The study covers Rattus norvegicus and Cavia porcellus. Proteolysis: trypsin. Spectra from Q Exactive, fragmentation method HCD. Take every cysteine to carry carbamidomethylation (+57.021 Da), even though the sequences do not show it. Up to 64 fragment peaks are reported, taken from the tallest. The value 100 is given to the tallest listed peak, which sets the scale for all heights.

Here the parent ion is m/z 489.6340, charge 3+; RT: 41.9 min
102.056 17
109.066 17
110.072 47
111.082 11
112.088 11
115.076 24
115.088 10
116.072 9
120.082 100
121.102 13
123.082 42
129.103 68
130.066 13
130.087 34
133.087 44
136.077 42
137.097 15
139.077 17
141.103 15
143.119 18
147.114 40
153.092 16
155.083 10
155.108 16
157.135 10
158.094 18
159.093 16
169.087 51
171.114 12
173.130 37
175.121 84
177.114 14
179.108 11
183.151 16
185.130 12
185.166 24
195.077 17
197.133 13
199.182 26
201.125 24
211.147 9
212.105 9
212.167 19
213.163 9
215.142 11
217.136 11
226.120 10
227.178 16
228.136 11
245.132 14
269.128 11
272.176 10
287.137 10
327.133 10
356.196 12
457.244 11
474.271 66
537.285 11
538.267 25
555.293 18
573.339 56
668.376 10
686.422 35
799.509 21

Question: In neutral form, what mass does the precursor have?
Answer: Mass (neutral) 1465.880 Da, computed as (m/z − 1.00728) × 3.

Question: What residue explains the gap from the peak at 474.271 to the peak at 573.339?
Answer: The distance between the peaks is 99.068, which fits the residue mass of valine (V), 99.068.

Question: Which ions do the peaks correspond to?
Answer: 102.056: imm E; 112.088: imm R-17; 158.094: y1-17; 175.121: y1; 228.136: internal AGV; 287.137: y2-17; 356.196: b4; 457.244: y4-17; 474.271: y4; 537.285: b6-18; 538.267: b6-17; 555.293: b6; 573.339: y5; 668.376: b7; 686.422: y6; 799.509: y7

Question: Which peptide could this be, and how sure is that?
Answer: QAGVQALILVGLER (confidence 0.99)

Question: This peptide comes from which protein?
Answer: Collagen alpha-3(VI) chain (Col6a3, A0A8I6AHL9, Rattus norvegicus), residues 1968 to 1981 (not unique: other genes encoding it, 1).

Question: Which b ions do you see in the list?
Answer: b4, b6 and b7.

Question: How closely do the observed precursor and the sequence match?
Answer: The calculated m/z comes out at 489.6278, for an error of +12.6 ppm.

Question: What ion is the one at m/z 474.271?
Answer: That's y4 at m/z 474.271, in other words the last 4 residues (GLER), charge 1+.